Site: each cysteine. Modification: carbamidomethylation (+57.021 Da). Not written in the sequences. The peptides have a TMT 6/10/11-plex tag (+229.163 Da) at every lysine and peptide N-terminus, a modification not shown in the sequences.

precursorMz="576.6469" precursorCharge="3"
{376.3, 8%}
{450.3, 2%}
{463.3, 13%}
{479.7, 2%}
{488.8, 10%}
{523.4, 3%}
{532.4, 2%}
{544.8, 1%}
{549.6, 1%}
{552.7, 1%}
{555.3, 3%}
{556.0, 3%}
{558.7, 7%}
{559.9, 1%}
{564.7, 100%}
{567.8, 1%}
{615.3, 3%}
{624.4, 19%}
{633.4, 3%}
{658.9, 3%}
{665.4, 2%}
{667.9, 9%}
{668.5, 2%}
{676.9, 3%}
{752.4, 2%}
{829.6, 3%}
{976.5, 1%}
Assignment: LQETQM(ox)STTSK (very strong)
Formula: C66[13C]8H128N16[15N]2O26S
Theoretical neutral mass: 1726.9177 Da
Explained intensity: 87%
Backbone bonds with an ion: 6 of 10
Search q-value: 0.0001
Source protein: Homeobox protein cut-like 1 (CUX1, P39880)
Position in protein: 179-189
Species: Homo sapiens
Order not shown by the fragments: L1-E3, T4-Q5
Ions assigned:
- 376.3: y1
- 463.3: y2
- 665.4: y4
- 752.4: y5
- 564.7: y8^2
- 829.6: b5
- 976.5: b6
- 488.8: b6^2
- 532.4: b7^2
- 633.4: b9^2
- 676.9: b10^2
- 556.0: y8-18^2
- 523.4: b7-18^2
- 624.4: b9-18^2
- 667.9: b10-18^2

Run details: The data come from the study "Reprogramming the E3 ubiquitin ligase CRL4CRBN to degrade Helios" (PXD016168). The biological material was derived from Homo sapiens. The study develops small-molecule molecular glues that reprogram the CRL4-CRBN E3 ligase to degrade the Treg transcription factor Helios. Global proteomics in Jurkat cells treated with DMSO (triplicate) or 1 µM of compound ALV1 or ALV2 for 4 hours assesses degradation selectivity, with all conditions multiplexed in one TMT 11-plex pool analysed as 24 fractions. Conditions of this sample: run type: fraction series; strain: Jurkat; material: cells; health: T-cell acute lymphoblastic leukemia cell line; time: 4 hours; tmt channels: vehicle (DMSO) x3, ALV1 1 µM, ALV2 1 µM; fraction: 10. The peptides come from proteins digested with trypsin. Recorded with CID fragmentation (instrument: Orbitrap Fusion Lumos). Fragment m/z values are accurate only to about 0.5.